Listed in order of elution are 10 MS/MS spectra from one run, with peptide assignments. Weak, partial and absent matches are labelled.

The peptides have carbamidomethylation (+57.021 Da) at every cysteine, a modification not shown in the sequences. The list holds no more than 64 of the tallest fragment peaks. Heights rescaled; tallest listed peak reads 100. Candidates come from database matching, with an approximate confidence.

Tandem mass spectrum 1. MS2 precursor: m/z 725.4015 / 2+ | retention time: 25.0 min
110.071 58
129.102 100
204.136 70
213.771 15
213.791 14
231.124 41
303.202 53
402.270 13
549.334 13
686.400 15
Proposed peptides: {"VDKHANVHFVVGK": "90%"}
Fragment annotation: imm H 110.07, y1-H2O 129.10, y2 204.14, y3 303.20, y4 402.27, y5 549.33, y6 686.40

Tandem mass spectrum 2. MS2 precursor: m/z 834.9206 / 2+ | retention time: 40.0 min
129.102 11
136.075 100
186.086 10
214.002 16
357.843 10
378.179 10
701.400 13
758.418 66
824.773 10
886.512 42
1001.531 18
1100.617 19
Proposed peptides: {"GGAYGYVDKGPTGATVR": "90%"}
Fragment annotation: imm Y 136.08, b3 186.09, y7 701.40, y8 758.42, y9 886.51, y10 1001.53, y11 1100.62

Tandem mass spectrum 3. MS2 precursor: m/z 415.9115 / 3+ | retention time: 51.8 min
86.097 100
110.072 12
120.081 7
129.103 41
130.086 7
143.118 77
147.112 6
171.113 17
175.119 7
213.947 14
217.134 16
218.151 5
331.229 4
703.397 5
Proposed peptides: {"GLPFKTEAAIAK": "90%"}
Fragment annotation: imm L/I 86.10, imm F 120.08, y1-H2O 129.10, y1-NH3 130.09, a2 143.12, y1 147.11, b2 171.11, y2 218.15, y3 331.23, y7 703.40

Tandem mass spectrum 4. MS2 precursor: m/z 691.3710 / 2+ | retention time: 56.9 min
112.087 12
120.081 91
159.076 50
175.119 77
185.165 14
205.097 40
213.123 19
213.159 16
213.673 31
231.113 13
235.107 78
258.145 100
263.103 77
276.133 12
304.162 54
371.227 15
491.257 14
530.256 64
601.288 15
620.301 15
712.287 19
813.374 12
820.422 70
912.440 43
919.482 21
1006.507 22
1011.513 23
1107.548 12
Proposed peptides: {"SAVLVVNSGSSSFK": "90%"}
Fragment annotation: imm F 120.08, b2 159.08, b3 258.15, b4 371.23, y8 813.37, y9 912.44, y10 1011.51

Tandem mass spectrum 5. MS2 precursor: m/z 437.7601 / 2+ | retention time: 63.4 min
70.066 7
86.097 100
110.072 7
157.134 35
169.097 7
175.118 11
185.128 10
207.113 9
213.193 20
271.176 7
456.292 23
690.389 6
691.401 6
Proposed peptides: {"LASFPAIR": "90%"}
Fragment annotation: imm P 70.07, imm L/I 86.10, a2 157.13, int PA 169.10, y1 175.12, b2 185.13, y2-NH3 271.18, y4 456.29, y6 690.39

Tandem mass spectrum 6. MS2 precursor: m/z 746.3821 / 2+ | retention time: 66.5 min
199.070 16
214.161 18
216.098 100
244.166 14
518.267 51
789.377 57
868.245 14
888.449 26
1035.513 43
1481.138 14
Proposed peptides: {"TNLQFVGVDAGAGSR": "90%"}
Fragment annotation: b2-NH3 199.07, b2 216.10, y6 518.27, y9 789.38, y10 888.45, y11 1035.51

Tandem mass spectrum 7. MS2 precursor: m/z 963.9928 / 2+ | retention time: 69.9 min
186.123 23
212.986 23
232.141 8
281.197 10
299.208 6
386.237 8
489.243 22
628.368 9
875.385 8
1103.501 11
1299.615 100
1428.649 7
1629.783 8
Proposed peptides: {"GKLSLEPVVEEAADQEGR": "99%"}
Fragment annotation: b2 186.12, y2 232.14, b3-H2O 281.20, b3 299.21, b4 386.24, y4 489.24, b6 628.37, y8 875.39, y10 1103.50, y12 1299.62, y13 1428.65

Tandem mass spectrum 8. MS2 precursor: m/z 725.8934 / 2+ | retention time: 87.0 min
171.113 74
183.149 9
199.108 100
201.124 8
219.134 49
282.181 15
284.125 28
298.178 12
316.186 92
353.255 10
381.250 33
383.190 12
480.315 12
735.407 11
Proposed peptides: {"VPIAVGSEPGEVPTV": "90%"}
Fragment annotation: int AV 171.11, int PT 199.11, y2-H2O 201.12, y2 219.13, int PIA 282.18, int EPG 284.13, y3-H2O 298.18, y3 316.19, a4 353.26, b4 381.25, int PGEV 383.19, b5 480.32, b8-H2O 735.41

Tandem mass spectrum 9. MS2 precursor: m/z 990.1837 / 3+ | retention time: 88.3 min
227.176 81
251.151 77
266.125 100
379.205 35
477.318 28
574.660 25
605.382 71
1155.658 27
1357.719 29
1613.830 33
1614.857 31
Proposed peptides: {"ILIHQPAMGEAGHGQASDIEIQAAEILR": "60%"}
Fragment annotation: b2 227.18, int IH 251.15, int HQ 266.13, int IHQ 379.21, b4 477.32, b5 605.38, y10 1155.66, y12 1357.72, y15 1613.83

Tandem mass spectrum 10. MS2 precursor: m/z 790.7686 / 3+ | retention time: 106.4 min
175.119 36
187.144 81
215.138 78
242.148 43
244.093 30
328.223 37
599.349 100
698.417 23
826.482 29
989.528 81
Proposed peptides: {"TLLVADEASTPAVLYQVPVVER": "90%"}
Fragment annotation: y1 175.12, a2 187.14, b2 215.14, b3 328.22, y5 599.35, y6 698.42, y7 826.48, y8 989.53

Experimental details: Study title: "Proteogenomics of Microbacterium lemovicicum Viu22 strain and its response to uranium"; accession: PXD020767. Sample: Microbacterium sp. LEw-1055. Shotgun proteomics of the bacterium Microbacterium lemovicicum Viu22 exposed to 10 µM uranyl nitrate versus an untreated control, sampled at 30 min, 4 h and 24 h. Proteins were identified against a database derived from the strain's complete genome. Proteins were cut into peptides with trypsin. Data were collected on Q Exactive HF.